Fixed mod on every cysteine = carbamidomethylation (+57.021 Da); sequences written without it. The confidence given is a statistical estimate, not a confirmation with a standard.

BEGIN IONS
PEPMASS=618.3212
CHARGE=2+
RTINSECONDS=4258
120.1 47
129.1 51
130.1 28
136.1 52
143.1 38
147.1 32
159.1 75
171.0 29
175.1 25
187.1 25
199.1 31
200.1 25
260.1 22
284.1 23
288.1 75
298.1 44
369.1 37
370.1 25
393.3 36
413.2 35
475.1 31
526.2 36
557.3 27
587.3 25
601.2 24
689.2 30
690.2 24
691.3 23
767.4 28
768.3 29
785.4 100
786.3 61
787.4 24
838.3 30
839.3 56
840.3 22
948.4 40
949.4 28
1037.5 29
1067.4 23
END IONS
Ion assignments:
129.1  y1-H2O+
136.1  imm Y
147.1  y1+
260.1  y2+ or a3+
288.1  b3+
393.3  y6++
475.1  y7++
767.4  y6-H2O+
768.3  y6-NH3+
785.4  y6+
786.3  y6+ iso1
948.4  y7+
949.4  y7+ iso1
Sequence: TGEYPWEIIK [firm, 99%]
Modified residues: none
Formula: C59H86N12O17
Mass error: +3.6 ppm
Share of listed intensity explained: 40%
Backbone bonds with an ion: 3 of 9
Organism: Exaiptasia diaphana
Neutral mass: 1234.628 Da
Stretches of unproven order: T1-E3, P5-I9

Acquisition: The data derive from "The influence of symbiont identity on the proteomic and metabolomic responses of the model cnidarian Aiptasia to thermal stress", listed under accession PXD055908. The origin of the sample is Exaiptasia diaphana. Protease used: trypsin. MS/MS on Orbitrap Fusion Lumos, fragmentation by HCD. The fragment scans are low resolution (about ±0.5 m/z).